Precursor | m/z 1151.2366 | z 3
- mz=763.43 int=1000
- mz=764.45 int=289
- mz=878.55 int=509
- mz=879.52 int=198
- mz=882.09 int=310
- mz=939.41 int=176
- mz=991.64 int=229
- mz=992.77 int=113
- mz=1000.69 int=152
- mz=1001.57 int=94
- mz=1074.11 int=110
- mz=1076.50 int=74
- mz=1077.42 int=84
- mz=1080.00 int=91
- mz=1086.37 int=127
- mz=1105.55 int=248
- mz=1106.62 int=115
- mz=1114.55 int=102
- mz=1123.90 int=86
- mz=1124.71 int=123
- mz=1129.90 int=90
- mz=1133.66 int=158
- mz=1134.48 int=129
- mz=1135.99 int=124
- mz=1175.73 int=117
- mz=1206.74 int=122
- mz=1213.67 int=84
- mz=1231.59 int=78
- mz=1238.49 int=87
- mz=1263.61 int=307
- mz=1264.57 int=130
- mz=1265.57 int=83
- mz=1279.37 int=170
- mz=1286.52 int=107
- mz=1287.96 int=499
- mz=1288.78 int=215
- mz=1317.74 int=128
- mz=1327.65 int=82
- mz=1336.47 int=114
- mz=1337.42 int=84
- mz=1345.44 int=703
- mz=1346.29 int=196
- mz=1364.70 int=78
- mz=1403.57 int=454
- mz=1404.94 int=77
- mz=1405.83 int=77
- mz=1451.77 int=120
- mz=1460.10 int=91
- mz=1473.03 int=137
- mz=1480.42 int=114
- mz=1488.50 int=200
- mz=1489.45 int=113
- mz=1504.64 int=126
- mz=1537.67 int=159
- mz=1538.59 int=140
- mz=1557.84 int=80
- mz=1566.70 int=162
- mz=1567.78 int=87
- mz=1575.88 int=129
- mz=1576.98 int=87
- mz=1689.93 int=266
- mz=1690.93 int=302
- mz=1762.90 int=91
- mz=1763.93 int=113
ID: TIYVGIGDEKVDLTANPVDSTGTNLDPSAEGFR
Confidence: 99%
Elemental formula: C149H235N39O55
Share of listed intensity explained: 67%
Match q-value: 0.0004
Organism: Clostridioides difficile
Order taken from the database: T1-V4, G5-I6, G7-K10, D12-A15, P17-V18, P27-A29, E30-R33
Matched peaks: 763.43 -> y7; 764.45 -> y7 iso1; 878.55 -> y8 or y25+++; 882.09 -> y17++; 991.64 -> y9; 992.77 -> y9 iso1; 1076.50 -> b10; 1105.55 -> y10; 1106.62 -> y10 iso1; 1114.55 -> b22-H2O++; 1123.90 -> b22++; 1175.73 -> b11; 1206.74 -> y11; 1231.59 -> b24++; 1263.61 -> y12; 1264.57 -> y12 iso1; 1287.96 -> b25++; 1345.44 -> b26++; 1364.70 -> y13; 1403.57 -> y27++; 1451.77 -> y14; 1473.03 -> b29++; 1488.50 -> y29++; 1537.67 -> y30++ or b30++; 1557.84 -> b15-H2O; 1566.70 -> y15; 1567.78 -> y15 iso1; 1575.88 -> b15; 1576.98 -> b15 iso1; 1689.93 -> b16; 1690.93 -> b16 iso1; 1762.90 -> y17; 1763.93 -> y17 iso1

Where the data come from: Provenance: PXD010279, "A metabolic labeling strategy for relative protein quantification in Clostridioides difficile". Derived from Clostridioides difficile 630. Conditions of this sample: strain: 630Δerm; material: cells; extract: cytosolic protein fraction; medium: brain heart infusion (BHI) complex medium; time: early stationary phase; internal standard: 15N-labelled cells grown on 15N-CDCM. The protein sample was treated with trypsin for digestion. The instrument in this experiment was LTQ Orbitrap Velos; ions were fragmented by CID. Low-resolution MS/MS; allow 0.5 m/z on fragment masses.